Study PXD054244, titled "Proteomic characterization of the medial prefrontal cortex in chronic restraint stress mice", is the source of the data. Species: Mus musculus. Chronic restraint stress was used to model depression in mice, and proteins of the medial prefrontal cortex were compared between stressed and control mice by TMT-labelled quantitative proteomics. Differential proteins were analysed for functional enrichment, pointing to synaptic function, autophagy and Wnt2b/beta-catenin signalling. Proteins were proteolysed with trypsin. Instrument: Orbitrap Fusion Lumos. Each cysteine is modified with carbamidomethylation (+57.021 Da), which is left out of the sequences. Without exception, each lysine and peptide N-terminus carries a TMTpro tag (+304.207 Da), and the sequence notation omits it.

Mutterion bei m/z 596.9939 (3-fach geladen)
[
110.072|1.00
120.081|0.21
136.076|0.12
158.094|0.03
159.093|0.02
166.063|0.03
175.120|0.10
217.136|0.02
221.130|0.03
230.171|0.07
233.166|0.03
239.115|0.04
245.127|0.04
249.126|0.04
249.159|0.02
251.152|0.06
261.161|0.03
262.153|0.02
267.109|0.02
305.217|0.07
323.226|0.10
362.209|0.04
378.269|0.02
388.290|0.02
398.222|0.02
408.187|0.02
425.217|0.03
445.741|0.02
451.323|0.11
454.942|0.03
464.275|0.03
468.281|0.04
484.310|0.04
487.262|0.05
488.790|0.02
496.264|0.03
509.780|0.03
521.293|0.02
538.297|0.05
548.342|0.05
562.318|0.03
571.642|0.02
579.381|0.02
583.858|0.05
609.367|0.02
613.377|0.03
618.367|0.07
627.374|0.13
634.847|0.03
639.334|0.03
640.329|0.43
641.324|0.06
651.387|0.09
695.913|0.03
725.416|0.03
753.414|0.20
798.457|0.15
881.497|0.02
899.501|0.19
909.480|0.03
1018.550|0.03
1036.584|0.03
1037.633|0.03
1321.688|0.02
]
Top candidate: YGDLHTFLLYSR 0.99
Modifications: only the fixed ones | Elemental formula: C78[13C]7H126N18[15N]2O22 | Matched intensity: 72% | Bond coverage: 10 of 11 | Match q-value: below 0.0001 | Protein match: Tyrosine-protein kinase Mer (Mertk, Q60805) | Species: Mus musculus | Precursor neutral mass: 1787.960 Da | Stretches of unproven order: G2-D3
Fragment matches:
| m/z | ion |
|---|---|
| 110.072 | imm. H |
| 120.081 | imm. F |
| 136.076 | imm. Y |
| 158.094 | y1-NH3 |
| 175.120 | y1 |
| 221.130 | int(TF-CO) |
| 233.166 | int(FL-CO) |
| 239.115 | int(HT) |
| 245.127 | y2-NH3 |
| 249.126 | int(TF) |
| 251.152 | int(LH) |
| 261.161 | int(FL) |
| 262.153 | y2 |
| 305.217 | intact tag |
| 362.209 | int(TFL) |
| 408.187 | y3-NH3 |
| 425.217 | y3 |
| 445.741 | b5++ |
| 468.281 | b1 |
| 487.262 | b6-H2O++ |
| 496.264 | b6++ |
| 509.780 | y8-H2O++ |
| 538.297 | y4 |
| 640.329 | b3 |
| 651.387 | y5 |
| 725.416 | a4 |
| 753.414 | b4 |
| 798.457 | y6 |
| 881.497 | y7-H2O |
| 899.501 | y7 |
| 1018.550 | y8-H2O |
| 1321.688 | y11 |